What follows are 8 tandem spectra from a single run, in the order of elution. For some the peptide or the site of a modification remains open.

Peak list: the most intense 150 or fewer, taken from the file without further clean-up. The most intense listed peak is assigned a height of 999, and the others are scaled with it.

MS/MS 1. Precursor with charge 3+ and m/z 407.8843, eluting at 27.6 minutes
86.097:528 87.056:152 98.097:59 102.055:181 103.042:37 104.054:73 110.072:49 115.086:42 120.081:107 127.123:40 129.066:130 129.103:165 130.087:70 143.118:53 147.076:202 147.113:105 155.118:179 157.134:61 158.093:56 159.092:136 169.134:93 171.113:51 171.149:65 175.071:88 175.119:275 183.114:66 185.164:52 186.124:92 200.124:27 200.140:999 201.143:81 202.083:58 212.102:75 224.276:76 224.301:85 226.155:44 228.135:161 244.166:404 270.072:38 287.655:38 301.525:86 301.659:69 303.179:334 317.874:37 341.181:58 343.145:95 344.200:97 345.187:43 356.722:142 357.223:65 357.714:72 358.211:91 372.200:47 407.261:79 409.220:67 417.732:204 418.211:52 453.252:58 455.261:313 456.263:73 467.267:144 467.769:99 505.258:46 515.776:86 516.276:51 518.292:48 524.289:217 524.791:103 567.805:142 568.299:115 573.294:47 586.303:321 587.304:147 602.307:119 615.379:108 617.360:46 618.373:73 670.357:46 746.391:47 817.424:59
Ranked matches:
* SSNVFLRN[+0.9840]GAR (99%)
Modified residues: deamidation on N8; Precursor mass error: +4.0 ppm; Intensity explained: 31%; Taxon: Streptomyces peucetius
Explained peaks: 86.097 = imm. L/I | 303.179 = y3 | 175.119 = y1 | 524.289 = y9 2+ | 417.732 = y7 2+ | 147.076 = a2 | 87.056 = imm. N | 467.267 = y8 2+ | 567.805 = y10 2+ | 120.081 = imm. F | 524.791 = y9 2+ M+1 | 467.769 = y8 2+ M+1 | 344.200 = y6 2+ | 175.071 = b2 | 515.776 = y9-NH3 2+ | 158.093 = y1-NH3 | 516.276 = y9-NH3 2+ M+1 | 670.357 = y6-NH3 | 287.655 = y5 2+

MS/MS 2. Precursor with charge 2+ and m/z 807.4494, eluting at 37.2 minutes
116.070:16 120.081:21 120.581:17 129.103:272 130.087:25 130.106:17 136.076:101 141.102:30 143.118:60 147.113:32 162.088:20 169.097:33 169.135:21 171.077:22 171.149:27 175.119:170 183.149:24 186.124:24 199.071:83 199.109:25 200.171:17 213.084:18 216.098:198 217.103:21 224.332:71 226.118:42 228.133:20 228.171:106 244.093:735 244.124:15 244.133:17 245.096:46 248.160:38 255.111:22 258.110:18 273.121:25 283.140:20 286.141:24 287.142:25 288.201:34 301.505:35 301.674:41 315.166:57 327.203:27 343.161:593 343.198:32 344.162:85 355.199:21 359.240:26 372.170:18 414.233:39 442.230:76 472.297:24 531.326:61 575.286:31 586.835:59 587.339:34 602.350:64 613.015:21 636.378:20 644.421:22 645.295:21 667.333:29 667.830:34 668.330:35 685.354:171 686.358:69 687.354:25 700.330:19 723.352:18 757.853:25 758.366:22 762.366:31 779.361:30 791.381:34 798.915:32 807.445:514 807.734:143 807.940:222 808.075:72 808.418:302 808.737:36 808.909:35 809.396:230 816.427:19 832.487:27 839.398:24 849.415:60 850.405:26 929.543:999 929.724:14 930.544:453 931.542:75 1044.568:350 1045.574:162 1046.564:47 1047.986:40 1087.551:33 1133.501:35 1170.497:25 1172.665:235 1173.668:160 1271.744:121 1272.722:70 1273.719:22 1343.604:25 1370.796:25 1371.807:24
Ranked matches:
* [+57.0215]-GEVVKDPSTIATAIR (70%)
* something unlisted (30%)
Explained peaks: 929.543 = y9 | 244.093 = b2 | 343.161 = b3 | 807.445 = precursor 2+ | 930.544 = y9 M+1 | 1044.568 = y10 | 1172.665 = y11 | 807.940 = precursor 2+ M+1 | 216.098 = a2 | 685.354 = b6 | 175.119 = y1 | 1045.574 = y10 M+1 | 1173.668 = y11 M+1 | 1271.744 = y12 | 228.171 = VK internal | 344.162 = b3 M+1 | 442.230 = b4 | 931.542 = y9 M+2 | 686.358 = b6 M+1 | 531.326 = y5 | 586.835 = y11 2+ | 315.166 = a3 | 245.096 = b2 M+1 | 414.233 = a4 | 668.330 = b6-NH3 | 587.339 = y11 2+ M+1 | 288.201 = y2 | 343.198 = VKD internal | 832.487 = y8 | 359.240 = y3 | 1370.796 = y13 | 1371.807 = y13 M+1 | 286.141 = PST internal | 217.103 = a2 M+1

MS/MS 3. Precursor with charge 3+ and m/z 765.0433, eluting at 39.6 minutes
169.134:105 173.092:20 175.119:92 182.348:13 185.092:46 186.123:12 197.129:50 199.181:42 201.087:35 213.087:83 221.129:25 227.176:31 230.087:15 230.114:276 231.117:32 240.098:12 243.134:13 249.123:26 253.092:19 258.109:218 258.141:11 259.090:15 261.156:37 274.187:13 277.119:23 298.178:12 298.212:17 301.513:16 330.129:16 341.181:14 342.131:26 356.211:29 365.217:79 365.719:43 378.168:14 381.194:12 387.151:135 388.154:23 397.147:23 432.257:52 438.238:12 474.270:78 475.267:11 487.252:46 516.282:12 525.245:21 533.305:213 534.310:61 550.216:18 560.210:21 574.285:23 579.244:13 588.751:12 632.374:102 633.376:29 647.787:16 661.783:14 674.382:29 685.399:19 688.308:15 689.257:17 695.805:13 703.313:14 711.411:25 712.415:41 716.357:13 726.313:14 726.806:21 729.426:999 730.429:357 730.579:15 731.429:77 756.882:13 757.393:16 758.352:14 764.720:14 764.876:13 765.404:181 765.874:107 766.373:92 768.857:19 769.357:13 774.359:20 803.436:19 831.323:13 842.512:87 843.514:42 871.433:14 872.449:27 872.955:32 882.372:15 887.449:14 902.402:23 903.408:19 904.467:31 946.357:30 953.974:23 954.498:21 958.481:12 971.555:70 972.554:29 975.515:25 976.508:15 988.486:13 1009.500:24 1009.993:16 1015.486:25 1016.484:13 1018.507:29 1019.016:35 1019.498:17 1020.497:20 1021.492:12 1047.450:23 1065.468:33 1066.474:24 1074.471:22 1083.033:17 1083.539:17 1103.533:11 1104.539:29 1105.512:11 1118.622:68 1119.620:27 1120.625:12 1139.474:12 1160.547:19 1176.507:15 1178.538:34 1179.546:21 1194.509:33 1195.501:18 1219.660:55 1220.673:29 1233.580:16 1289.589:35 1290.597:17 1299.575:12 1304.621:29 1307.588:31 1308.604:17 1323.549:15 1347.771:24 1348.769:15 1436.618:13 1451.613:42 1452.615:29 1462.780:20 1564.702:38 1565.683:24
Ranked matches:
* [+57.0215]-AEEYGSHDKTFEIPVTGTVR (85%)
* something unlisted (15%)
Modified residues: carbamidomethylation on the N-terminus; Precursor mass error: +2.5 ppm; Intensity explained: 66%; Taxon: Streptomyces peucetius
Explained peaks: 729.426 = y7 | 730.429 = y7 M+1 | 230.114 = a2 | 258.109 = b2 | 533.305 = y5 | 387.151 = b3 | 169.134 = PV-CO internal | 632.374 = y6 | 175.119 = y1 | 842.512 = y8 | 365.217 = y7 2+ | 731.429 = y7 M+2 | 971.555 = y9 | 1118.622 = y10 | 534.310 = y5 M+1 | 1219.660 = y11 | 432.257 = y4 | 197.129 = PV internal | 487.252 = FEIP internal | 365.719 = y7 2+ M+1 | 1451.613 = b12 | 843.514 = y8 M+1 | 1564.702 = b13 | 1019.016 = y18 2+ M+1 | 872.955 = y16 2+ M+1 | 231.117 = a2 M+1 | 946.357 = b8 | 1018.507 = y18 2+ | 356.211 = y7-H2O 2+ | 633.376 = y6 M+1 | 1220.673 = y11 M+1 | 1452.615 = b12 M+1 | 674.382 = y12 2+ | 972.554 = y9 M+1 | 872.449 = y16 2+ | 1119.620 = y10 M+1 | 249.123 = TF internal | 711.411 = y7-H2O | 221.129 = TF-CO internal | 1347.771 = y12 | 1009.500 = y18-H2O 2+ | 397.147 = GSHD internal | 953.974 = y17 2+ | 388.154 = b3 M+1 | 277.119 = FE internal | 1462.780 = y13 | 253.092 = HD internal | 550.216 = b4 | 1083.539 = y19 2+ M+1 | 1083.033 = y19 2+ | 1009.993 = y18-H2O 2+ M+1 | 1348.769 = y12 M+1 | 726.313 = b12 2+ | 378.168 = TFE internal | 661.783 = b11 2+ | 274.187 = y2 | 243.134 = EI internal | 831.323 = b7 | 579.244 = b10-H2O 2+ | 240.098 = b2-H2O | 516.282 = y5-NH3 | 1120.625 = y10 M+2 | 298.178 = PVT internal

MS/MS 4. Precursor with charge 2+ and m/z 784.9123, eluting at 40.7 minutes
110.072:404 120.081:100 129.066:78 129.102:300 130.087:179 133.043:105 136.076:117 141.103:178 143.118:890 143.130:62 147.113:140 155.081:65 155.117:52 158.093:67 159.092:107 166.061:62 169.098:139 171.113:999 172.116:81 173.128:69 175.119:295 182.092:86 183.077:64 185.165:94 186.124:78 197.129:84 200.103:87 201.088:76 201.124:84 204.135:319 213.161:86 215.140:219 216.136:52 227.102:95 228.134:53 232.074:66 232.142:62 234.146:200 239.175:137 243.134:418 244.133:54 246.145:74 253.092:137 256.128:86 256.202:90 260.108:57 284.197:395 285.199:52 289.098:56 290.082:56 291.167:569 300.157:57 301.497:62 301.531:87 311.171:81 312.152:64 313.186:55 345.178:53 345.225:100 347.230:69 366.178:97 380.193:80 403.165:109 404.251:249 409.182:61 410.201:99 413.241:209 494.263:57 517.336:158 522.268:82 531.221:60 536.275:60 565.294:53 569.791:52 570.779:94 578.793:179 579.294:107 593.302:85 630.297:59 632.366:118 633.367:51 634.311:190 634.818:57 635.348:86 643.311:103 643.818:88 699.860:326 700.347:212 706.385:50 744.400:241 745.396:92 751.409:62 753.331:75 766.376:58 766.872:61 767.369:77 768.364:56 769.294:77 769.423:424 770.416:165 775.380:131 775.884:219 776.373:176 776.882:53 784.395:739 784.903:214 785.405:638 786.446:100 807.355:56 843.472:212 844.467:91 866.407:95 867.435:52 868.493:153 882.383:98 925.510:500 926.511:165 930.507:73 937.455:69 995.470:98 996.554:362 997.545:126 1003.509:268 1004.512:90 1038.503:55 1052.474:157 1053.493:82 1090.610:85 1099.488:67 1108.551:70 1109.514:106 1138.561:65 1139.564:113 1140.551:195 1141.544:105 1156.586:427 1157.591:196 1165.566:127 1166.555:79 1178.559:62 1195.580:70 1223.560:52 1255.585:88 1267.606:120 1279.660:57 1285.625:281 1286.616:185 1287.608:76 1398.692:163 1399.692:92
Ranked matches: no peptide assigned

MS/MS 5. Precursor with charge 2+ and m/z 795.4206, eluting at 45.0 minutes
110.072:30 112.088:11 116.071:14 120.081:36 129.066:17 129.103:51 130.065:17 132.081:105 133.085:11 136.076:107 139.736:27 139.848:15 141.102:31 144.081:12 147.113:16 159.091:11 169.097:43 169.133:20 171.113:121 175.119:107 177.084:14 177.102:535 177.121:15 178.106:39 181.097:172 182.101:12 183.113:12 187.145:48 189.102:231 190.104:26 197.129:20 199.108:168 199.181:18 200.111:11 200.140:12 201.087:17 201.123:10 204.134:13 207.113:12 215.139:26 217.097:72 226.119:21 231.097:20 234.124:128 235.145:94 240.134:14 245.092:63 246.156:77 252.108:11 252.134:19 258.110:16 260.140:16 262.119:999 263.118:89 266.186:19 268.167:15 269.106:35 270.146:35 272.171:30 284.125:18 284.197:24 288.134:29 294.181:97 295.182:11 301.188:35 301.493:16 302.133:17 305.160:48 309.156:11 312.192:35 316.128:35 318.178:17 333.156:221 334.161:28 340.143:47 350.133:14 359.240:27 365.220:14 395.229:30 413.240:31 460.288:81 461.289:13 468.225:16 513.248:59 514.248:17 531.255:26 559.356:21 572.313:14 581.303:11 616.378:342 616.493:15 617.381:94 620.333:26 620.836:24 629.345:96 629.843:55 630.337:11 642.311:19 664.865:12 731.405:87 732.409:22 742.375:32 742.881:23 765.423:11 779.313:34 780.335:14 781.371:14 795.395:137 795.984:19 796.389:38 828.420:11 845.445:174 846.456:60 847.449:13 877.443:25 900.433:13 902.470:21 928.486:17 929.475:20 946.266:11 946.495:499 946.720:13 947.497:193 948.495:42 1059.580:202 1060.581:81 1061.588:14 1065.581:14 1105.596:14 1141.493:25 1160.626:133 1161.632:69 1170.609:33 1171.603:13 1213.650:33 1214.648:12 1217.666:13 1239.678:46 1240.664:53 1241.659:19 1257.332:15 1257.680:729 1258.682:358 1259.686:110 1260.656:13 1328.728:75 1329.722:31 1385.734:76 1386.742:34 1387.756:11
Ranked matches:
* [+57.0215]-FGAPTITNDGVTIAR (85%)
* something unlisted (15%)
Modified residues: carbamidomethylation on the N-terminus; Precursor mass error: +3.6 ppm; Intensity explained: 76%; Taxon: Streptomyces peucetius
Explained peaks: 262.119 = b2 | 1257.680 = y12 | 177.102 = a1 | 946.495 = y9 | 1258.682 = y12 M+1 | 616.378 = y6 | 333.156 = b3 | 1059.580 = y10 | 947.497 = y9 M+1 | 845.445 = y8 | 181.097 = PT-H2O internal | 199.108 = PT internal | 1160.626 = y11 | 234.124 = a2 | 171.113 = PT-CO internal | 1259.686 = y12 M+2 | 175.119 = y1 | 294.181 = PTI-H2O internal | 629.345 = y12 2+ | 617.381 = y6 M+1 | 731.405 = y7 | 460.288 = y4 | 1060.581 = y10 M+1 | 246.156 = y2 | 1385.734 = y14 | 1328.728 = y13 | 1161.632 = y11 M+1 | 846.456 = y8 M+1 | 513.248 = b5-H2O | 629.843 = y12 2+ M+1 | 1240.664 = y12-NH3 | 305.160 = a3 | 187.145 = TI-CO internal | 1239.678 = y12-H2O | 169.097 = AP internal | 948.495 = y9 M+2 | 178.106 = a1 M+1 | 120.081 = imm. F | 312.192 = PTI internal | 270.146 = APT internal | 1386.742 = y14 M+1 | 141.102 = AP-CO internal | 413.240 = PTIT internal | 1329.722 = y13 M+1 | 334.161 = b3 M+1 | 359.240 = y3 | 620.333 = y12-H2O 2+ | 215.139 = TI internal | 531.255 = b5 | 620.836 = y12-H2O 2+ M+1 | 732.409 = y7 M+1 | 226.119 = GAP internal | 559.356 = y5 | 197.129 = TI-H2O internal | 929.475 = y9-NH3 | 642.311 = PTITND internal | 252.134 = APT-H2O internal | 1241.659 = y12-NH3 M+1 | 928.486 = y9-H2O | 129.066 = GA internal | 514.248 = b5-H2O M+1 | 1061.588 = y10 M+2 | 461.289 = y4 M+1 | 664.865 = y13 2+ | 183.113 = VT-H2O internal | 182.101 = PT-H2O internal M+1 | 295.182 = PTI-H2O internal M+1 | 112.088 = imm. R-NH3 | 200.111 = PT internal M+1 | 1387.756 = y14 M+2 | 828.420 = y8-NH3 | 201.123 = VT internal

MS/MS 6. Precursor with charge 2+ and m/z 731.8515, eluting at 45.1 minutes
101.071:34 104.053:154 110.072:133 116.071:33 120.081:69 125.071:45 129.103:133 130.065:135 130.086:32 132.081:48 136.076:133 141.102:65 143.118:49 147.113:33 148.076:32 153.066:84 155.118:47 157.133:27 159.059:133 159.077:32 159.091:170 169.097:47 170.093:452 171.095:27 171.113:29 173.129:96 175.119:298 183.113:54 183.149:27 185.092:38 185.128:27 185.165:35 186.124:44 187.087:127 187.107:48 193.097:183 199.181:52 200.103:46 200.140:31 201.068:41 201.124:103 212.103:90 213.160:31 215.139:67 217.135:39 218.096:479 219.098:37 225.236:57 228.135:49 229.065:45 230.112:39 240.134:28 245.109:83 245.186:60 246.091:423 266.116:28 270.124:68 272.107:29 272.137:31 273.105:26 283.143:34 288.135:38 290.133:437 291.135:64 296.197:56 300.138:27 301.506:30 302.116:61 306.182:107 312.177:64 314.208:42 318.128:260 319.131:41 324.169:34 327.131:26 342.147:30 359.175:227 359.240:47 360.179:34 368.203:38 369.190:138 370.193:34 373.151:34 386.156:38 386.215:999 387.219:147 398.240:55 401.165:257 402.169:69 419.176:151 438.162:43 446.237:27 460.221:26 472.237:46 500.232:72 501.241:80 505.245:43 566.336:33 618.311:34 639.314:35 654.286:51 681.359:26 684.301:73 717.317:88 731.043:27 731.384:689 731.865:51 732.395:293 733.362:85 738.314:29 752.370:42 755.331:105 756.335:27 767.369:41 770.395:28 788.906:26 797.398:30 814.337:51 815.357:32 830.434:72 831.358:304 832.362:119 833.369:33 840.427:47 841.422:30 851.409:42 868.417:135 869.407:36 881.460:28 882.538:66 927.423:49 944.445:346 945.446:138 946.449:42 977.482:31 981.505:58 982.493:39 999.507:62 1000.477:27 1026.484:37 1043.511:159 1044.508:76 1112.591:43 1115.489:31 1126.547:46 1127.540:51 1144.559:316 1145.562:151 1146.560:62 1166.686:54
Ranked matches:
* MWTVLNSEDPNR via the M+1 peak (90%)
Modified residues: none; Intensity explained: 45%
Explained peaks: 386.215 = y3 | 290.133 = a2 | 944.445 = y8 | 1144.559 = y10 | 831.358 = y7 | 175.119 = y1 | 318.128 = b2 | 401.165 = b3-H2O | 159.091 = imm. W | 1043.511 = y9 | 104.053 = imm. M | 419.176 = b3 | 1145.562 = y10 M+1 | 387.219 = y3 M+1 | 945.446 = y8 M+1 | 369.190 = y3-NH3 | 832.362 = y7 M+1 | 201.124 = TV internal | 173.129 = TV-CO internal | 212.103 = PN internal | 717.317 = y6 | 501.241 = y4 | 1044.508 = y9 M+1 | 500.232 = b4-H2O | 402.169 = b3-H2O M+1 | 270.124 = WT-H2O internal | 291.135 = a2 M+1 | 1146.560 = y10 M+2 | 296.197 = TVL-H2O internal | 183.113 = TV-H2O internal | 814.337 = y7-NH3 | 1127.540 = y10-NH3 | 927.423 = y8-NH3 | 228.135 = LN internal | 1126.547 = y10-H2O | 946.449 = y8 M+2 | 314.208 = TVL internal | 319.131 = b2 M+1 | 368.203 = y3-H2O | 288.135 = WT internal | 1026.484 = y9-NH3 | 185.165 = VL-CO internal | 370.193 = y3-NH3 M+1 | 833.369 = y7 M+2 | 272.137 = y2-NH3 | 213.160 = VL internal | 200.140 = LN-CO internal | 327.131 = DPN internal

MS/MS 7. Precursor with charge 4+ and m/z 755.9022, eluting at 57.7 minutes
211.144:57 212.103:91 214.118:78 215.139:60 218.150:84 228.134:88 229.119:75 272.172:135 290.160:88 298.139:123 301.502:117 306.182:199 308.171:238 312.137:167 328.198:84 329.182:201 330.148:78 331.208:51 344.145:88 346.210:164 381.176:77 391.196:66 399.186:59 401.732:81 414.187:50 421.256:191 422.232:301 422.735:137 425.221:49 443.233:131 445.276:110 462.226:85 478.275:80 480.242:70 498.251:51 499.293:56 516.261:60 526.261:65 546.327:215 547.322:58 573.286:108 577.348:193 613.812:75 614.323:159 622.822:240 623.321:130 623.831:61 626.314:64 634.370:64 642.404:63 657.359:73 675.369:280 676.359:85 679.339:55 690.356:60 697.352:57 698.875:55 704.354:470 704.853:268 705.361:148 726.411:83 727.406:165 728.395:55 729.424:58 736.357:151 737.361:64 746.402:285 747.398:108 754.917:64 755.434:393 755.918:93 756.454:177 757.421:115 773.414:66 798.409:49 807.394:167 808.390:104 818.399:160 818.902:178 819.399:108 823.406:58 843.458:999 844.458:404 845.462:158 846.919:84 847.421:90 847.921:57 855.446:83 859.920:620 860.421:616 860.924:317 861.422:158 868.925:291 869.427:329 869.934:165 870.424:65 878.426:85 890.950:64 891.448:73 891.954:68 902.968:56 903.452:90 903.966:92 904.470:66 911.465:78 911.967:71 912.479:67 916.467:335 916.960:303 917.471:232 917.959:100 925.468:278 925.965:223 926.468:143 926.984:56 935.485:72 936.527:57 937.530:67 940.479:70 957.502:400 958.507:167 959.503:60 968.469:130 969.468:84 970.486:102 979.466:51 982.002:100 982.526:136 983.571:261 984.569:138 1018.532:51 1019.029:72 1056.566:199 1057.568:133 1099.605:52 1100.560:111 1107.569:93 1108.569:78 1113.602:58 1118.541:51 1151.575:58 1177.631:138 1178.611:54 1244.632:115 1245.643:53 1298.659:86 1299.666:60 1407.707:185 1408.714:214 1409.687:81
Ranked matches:
* HGIIGVGSVDATHYPMTLIVNPAETVQAK via the M+2 peak (99%)
Modified residues: none; Intensity explained: 62%
Explained peaks: 843.458 = y8 | 859.920 = b17-H2O 2+ | 860.421 = b17-H2O 2+ M+1 | 704.354 = b14 2+ | 844.458 = y8 M+1 | 957.502 = y9 | 916.467 = b18-H2O 2+ | 869.427 = b17 2+ M+1 | 860.924 = b17-H2O 2+ M+2 | 422.232 = y8 2+ | 868.925 = b17 2+ | 746.402 = y7 | 675.369 = y6 | 925.468 = b18 2+ | 704.853 = b14 2+ M+1 | 622.822 = b13 2+ | 308.171 = b3 | 925.965 = b18 2+ M+1 | 546.327 = y5 | 1408.714 = b14 M+1 | 329.182 = y3-NH3 | 1056.566 = y10 | 577.348 = b6 | 421.256 = b4 | 1407.707 = b14 | 818.902 = b16 2+ M+1 | 312.137 = PMT-H2O internal | 958.507 = y9 M+1 | 869.934 = b17 2+ M+2 | 346.210 = y3 | 818.399 = b16 2+ | 845.462 = y8 M+2 | 861.422 = b17-H2O 2+ M+3 | 705.361 = b14 2+ M+2 | 926.468 = b18 2+ M+2 | 422.735 = y8 2+ M+1 | 1057.568 = y10 M+1 | 443.233 = PMTL internal | 623.321 = b13 2+ M+1 | 298.139 = PAE internal | 1244.632 = b13 | 445.276 = y4 | 819.399 = b16 2+ M+2 | 982.002 = b19 2+ | 1107.569 = b12 | 212.103 = NP internal | 228.134 = VQ internal | 290.160 = b3-H2O | 328.198 = y3-H2O | 218.150 = y2 | 401.732 = b9-H2O 2+ | 478.275 = b5 | 214.118 = VN internal | 330.148 = PMT internal | 1108.569 = b12 M+1 | 613.812 = b13-H2O 2+ | 657.359 = y6-H2O | 935.485 = b10 | 940.479 = y9-NH3 | 634.370 = b7 | 626.314 = PAETVQ internal | 215.139 = TL internal | 959.503 = y9 M+2 | 399.186 = PAET internal | 728.395 = y7-H2O | 1245.643 = b13 M+1

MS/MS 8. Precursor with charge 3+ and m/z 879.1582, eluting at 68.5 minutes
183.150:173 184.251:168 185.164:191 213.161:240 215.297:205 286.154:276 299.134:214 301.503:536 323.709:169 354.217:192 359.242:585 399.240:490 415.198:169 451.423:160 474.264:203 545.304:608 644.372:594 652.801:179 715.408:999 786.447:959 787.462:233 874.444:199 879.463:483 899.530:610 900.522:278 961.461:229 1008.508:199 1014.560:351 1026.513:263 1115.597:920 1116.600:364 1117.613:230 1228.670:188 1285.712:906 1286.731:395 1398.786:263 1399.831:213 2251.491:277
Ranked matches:
* VIWVETPSNPLLGITDIAAVADIAR via the M+1 peak (99%)
Modified residues: none; Intensity explained: 71%; Taxon: Streptomyces peucetius
Explained peaks: 715.408 = y7 | 786.447 = y8 | 1115.597 = y11 | 1285.712 = y13 | 899.530 = y9 | 545.304 = y5 | 644.372 = y6 | 359.242 = y3 | 399.240 = b3 | 1116.600 = y11 M+1 | 1014.560 = y10 | 286.154 = WV internal | 1026.513 = b9 | 1398.786 = y14 | 213.161 = b2 | 1117.613 = y11 M+2 | 299.134 = PSN internal | 474.264 = y4 | 1008.508 = b9-H2O | 185.164 = a2 | 1228.670 = y12 | 415.198 = WVE internal

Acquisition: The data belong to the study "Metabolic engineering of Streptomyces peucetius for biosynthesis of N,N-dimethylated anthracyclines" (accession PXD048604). Sample origin: Streptomyces peucetius subsp. caesius. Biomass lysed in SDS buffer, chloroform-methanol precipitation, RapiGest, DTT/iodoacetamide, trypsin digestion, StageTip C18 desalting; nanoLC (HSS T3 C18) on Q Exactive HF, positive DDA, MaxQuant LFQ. The digesting enzyme was trypsin. Instrument: Q Exactive HF, HCD.